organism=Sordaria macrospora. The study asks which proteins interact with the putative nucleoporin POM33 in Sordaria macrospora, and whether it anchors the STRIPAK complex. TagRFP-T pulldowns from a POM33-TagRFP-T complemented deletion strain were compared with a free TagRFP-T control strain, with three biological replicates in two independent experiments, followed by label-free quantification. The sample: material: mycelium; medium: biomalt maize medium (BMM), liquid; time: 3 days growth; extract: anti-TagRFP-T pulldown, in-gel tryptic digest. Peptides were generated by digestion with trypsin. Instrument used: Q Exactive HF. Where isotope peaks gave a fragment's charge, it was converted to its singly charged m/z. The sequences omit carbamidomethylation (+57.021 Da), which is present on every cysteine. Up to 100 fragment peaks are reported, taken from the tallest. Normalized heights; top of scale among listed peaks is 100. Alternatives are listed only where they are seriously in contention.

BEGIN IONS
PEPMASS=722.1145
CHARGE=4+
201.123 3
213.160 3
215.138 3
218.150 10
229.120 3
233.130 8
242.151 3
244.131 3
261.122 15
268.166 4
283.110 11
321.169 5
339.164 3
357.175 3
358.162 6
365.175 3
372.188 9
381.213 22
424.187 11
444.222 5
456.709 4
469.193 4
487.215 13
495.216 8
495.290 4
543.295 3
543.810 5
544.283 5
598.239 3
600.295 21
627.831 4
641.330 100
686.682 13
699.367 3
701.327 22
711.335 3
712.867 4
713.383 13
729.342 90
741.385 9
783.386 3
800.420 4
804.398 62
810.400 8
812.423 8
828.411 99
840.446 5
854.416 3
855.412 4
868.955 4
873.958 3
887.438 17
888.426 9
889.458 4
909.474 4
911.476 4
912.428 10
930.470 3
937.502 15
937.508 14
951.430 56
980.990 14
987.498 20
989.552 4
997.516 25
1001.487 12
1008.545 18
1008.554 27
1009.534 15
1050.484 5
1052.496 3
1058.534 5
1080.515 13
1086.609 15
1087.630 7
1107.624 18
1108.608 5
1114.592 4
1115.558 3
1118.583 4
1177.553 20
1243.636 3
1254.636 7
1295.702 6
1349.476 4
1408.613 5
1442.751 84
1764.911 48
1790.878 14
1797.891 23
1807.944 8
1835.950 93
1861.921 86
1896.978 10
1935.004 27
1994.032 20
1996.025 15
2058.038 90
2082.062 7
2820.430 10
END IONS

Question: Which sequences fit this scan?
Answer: AGDKDLEVPVAVRPTSEAVM(+15.99)YPYYAK (99%)

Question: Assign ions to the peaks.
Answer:
ion	m/z
y(5)	641.330
b(8)	828.411
b(18)	1835.950
y(18)	2058.038
b(7)	729.342
y(16)	1861.921
y(6)	804.398
y(7)	951.430
b(17)	1764.911
b(19)	1935.004
y(3)	381.213
b(6)	600.295
y(18)-CH4SO	1994.032
y(15)-NH3(2+)	887.438
internal YP	261.122
y(17)(2+)	980.990
y(15)	1790.878
b(5)	487.215
y(18)(3+)	686.682
internal YPY	424.187
y(2)	218.150
y(17)-CH4SO	1896.978
b(4)	372.188
internal YP-CO	233.130
b(8)-H2O	810.400
b(20)	2082.062
internal DLE	358.162
y(5)(2+)	321.169
y(4)	544.283
y(21)(3+)	800.420
b(18)-H2O(2+)	909.474
internal PVA	268.166
b(7)-H2O	711.335
internal DL	229.120
b(17)-H2O(2+)	873.958
b(7)(2+)	365.175
internal DK	244.131
y(2)-NH3	201.123